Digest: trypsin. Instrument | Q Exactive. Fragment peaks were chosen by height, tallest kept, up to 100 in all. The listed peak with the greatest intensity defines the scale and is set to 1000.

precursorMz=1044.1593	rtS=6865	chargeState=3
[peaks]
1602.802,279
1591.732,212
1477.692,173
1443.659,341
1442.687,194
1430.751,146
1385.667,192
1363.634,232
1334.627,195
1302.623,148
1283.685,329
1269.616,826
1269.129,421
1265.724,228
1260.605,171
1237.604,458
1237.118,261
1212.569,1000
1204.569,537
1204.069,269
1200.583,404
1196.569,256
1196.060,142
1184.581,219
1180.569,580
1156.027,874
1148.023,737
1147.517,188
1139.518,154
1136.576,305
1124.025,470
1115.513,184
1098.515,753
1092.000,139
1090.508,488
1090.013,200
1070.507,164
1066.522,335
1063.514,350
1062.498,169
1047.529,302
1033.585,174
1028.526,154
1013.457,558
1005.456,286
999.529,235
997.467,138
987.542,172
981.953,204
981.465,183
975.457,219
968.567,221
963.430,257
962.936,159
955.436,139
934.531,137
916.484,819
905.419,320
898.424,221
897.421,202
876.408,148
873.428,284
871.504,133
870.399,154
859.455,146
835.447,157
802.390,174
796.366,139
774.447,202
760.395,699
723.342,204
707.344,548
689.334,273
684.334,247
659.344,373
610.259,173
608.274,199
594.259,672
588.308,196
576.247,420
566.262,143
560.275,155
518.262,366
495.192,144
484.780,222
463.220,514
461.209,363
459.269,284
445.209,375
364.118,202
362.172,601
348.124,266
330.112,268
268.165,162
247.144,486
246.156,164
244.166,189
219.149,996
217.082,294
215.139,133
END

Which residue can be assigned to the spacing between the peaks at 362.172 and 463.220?
Between the peaks lies a gap of 101.048, matching threonine (T), for which the residue mass is 101.048.

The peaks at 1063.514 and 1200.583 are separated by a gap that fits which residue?
It works out to 137.069, which fits histidine (H) (residue mass 137.059).

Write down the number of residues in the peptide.
A total of 28 residues.

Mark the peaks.
y2 246.156 | y4 459.269 | y5 588.308 | y6 659.344 | y7 760.395 | y8 859.455 | y9 916.484 | y10 1063.514 | y11 1200.583 | y12 1363.634 | y13 1477.692 | y14 1591.732 | y14^2 796.366 | y16^2 905.419 | y17^2 962.936 | y18^2 1013.457 | y20^2 1098.515 | y21^2 1156.027 | y22^2 1212.569 | y24^2 1334.627 | b2 247.144 | b3 362.172 | b4 463.220 | b5 594.259 | b6 707.344 | y10-CH4SO 999.529 | y11-CH4SO 1136.576 | y16-CH4SO^2 873.428 | y18-CH4SO^2 981.465 | y21-CH4SO^2 1124.025 | y21-NH3^2 1147.517 | y22-CH4SO^2 1180.569 | y22-NH3^2 1204.069 | y23-NH3^2 1260.605 | y24-CH4SO^2 1302.623 | b4-H2O 445.209 | b5-H2O 576.247 | b6-H2O 689.334 | a2 219.149 | a5 566.262 | int. LT 215.139 | int. DT 217.082 | int. DTM-H2O 330.112 | int. DTM 348.124 | int. DTMI 461.209 | y17^2 isotope 963.430 | y22-NH3^2 isotope 1204.569

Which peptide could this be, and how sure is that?
FVDTMIIDGLTDAFNNYHM(ox)GVTAENVAR
Estimated confidence: 0.98

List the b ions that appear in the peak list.
b2, b3, b4, b5 and b6.

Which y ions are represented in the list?
y2, y4, y5, y6, y7, y8, y9, y10, y11, y12, y13, y14, y16, y17, y18, y20, y21, y22 and y24.